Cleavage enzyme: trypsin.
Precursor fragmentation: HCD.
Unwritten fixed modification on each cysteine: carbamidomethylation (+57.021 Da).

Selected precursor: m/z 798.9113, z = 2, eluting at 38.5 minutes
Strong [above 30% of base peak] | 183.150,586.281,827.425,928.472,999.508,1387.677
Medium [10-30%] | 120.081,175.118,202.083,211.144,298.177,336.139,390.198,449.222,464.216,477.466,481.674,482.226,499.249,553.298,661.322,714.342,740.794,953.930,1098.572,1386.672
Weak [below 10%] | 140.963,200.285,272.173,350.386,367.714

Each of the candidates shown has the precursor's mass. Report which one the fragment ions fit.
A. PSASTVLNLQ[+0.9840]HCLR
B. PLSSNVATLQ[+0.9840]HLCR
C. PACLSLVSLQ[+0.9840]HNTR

Answer: B
Matched ions (b and y): 3 for A, 10 for B and 2 for C.

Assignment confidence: confident
Explained peaks:
999.508  y8
183.150  a2
928.472  y7
827.425  y6
1387.677  y12 isotope
1386.672  y12
211.144  b2
298.177  b3
714.342  y5
1098.572  y9
499.249  b5
482.226  b5-NH3
202.083  int SN
175.118  y1